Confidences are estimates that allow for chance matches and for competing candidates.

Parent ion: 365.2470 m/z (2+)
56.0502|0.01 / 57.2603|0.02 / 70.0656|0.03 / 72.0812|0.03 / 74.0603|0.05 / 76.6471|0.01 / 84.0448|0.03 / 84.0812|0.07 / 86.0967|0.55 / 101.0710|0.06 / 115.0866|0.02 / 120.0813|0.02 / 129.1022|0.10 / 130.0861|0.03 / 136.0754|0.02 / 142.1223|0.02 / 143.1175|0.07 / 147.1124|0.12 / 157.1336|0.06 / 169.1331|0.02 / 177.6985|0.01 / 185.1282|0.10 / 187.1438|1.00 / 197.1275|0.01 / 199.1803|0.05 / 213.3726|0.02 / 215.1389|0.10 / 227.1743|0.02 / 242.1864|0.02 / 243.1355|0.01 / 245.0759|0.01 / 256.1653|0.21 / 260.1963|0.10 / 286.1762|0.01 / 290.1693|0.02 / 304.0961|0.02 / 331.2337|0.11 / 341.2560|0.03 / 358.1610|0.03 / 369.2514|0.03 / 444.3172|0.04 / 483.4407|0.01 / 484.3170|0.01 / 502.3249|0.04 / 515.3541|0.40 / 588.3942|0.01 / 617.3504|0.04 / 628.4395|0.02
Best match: TIAIALK
Confidence: near certain, 99%
PTMs: none; Chemical formula: C34H64N8O9; Calculated monoisotopic mass: 728.4796 Da; Mass error: -0.2 ppm; Matched intensity: 82%; Measured neutral mass: 728.479 Da; Order not shown by the fragments: none
Fragment matches: 147.1124 -> y1, 260.1963 -> y2, 331.2337 -> y3, 444.3172 -> y4, 515.3541 -> y5, 628.4395 -> y6, 215.1389 -> b2, 286.1762 -> b3, 129.1022 -> y1-H2O, 130.0861 -> y1-NH3, 242.1864 -> y2-H2O, 197.1275 -> b2-H2O, 74.0603 -> a1, 187.1438 -> a2, 157.1336 -> int IA-CO, 185.1282 -> int IA, 256.1653 -> int AIA, 369.2514 -> int IAIA, 84.0812 -> imm(K-NH3), 86.0967 -> imm(L/I)

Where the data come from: The sample comes from Maribacter sp. MAR_2009_72. Experimental condition: strain: MAR_2009_72 (DSM 29384); material: cells; medium: HaHa_100V with 0.3 g/L casamino acids; treatment: galactose; dose: 2 g/L; time: harvest at OD600 0.25. Enzyme used for proteolysis: trypsin. MS2 spectra: HCD, acquired on Q Exactive HF.